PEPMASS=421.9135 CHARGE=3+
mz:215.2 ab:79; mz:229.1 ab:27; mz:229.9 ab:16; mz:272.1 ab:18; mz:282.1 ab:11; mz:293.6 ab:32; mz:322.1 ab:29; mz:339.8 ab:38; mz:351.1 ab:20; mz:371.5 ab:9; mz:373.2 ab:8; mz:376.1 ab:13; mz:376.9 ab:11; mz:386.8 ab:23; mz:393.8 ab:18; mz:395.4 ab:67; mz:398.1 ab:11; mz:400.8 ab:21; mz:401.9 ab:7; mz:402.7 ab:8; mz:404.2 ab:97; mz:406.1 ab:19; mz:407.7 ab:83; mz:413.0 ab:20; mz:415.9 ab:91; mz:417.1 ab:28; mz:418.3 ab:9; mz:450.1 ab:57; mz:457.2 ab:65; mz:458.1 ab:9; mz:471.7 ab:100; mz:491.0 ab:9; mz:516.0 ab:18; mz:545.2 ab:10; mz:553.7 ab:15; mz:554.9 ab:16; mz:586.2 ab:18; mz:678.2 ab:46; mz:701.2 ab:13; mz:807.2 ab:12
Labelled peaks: 322.1 [y2+ +FR], 450.1 [y3+ +Q], 282.1 [y4++ +L], 678.2 [y5+ +D], 339.8 [y5++], 807.2 [y6+ +E], 404.2 [y6++], 457.2 [b2+ +K[TMT6plex]V], 229.1 [b2++], 586.2 [b3+ +E], 293.6 [b3++], 701.2 [b4+ +D], 351.1 [b4++], 407.7 [b5++ +L], 471.7 [b6++ +Q], 545.2 [b7++ +F], 415.9 [precursor-H2O+++], 458.1 [b2+ M+1]
Putative peptide: K[TMT6plex]VEDLQFR, strong
Modified residues: a TMT 6/10/11-plex tag on K1 | Molecular formula: C54[13C]4H95N14[15N]O16 | Precursor error: +0.1 ppm | Bond coverage: 6 of 7 | Precursor neutral mass: 1262.719 Da | Residues whose order the peaks leave open: K1-V2

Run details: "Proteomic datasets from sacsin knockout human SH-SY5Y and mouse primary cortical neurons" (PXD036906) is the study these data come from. This one is from Mus musculus. Protease for the digest: trypsin. Precursors were fragmented using CID. Fragment tolerance: 0.5 m/z.